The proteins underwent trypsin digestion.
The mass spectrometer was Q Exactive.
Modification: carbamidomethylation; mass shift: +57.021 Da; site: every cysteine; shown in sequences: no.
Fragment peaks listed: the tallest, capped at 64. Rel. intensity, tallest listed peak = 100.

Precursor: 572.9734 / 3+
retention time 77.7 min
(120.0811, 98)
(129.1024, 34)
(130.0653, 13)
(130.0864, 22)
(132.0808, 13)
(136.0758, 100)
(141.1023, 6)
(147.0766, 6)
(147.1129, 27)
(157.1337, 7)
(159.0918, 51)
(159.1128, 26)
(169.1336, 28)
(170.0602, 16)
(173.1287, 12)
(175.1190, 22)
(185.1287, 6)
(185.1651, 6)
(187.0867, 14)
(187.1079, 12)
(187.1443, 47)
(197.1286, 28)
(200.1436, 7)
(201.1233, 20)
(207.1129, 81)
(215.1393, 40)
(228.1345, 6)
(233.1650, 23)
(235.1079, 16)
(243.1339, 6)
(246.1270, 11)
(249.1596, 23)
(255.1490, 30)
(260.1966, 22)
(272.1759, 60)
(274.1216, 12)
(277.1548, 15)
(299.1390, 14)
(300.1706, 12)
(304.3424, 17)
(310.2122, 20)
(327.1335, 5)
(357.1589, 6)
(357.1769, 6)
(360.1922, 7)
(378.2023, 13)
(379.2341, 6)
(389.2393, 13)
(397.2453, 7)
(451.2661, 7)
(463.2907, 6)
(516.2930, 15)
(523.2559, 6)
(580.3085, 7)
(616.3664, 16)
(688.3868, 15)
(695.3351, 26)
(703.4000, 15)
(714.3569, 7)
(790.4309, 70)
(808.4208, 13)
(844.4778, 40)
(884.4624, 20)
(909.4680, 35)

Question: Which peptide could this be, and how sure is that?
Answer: ITLYYSSVSSNLELK - near certain, 99%

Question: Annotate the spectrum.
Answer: 129.1024 -> y1-H2O, 130.0864 -> y1-NH3, 136.0758 -> imm Y, 147.1129 -> y1, 187.1443 -> a2, 197.1286 -> b2-H2O, 215.1393 -> b2, 260.1966 -> y2, 300.1706 -> y5-NH3++, 310.2122 -> b3-H2O, 357.1769 -> internal NLE, 360.1922 -> internal TLY-H2O, 378.2023 -> internal TLY, 389.2393 -> y3, 616.3664 -> y5, 703.4000 -> y6, 790.4309 -> y7, 909.4680 -> b8-H2O

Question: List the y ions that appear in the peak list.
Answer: y1, y2, y3, y5, y6 and y7.

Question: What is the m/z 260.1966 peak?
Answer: m/z 260.1966: y2, the last 2 residues (LK), charge 1+.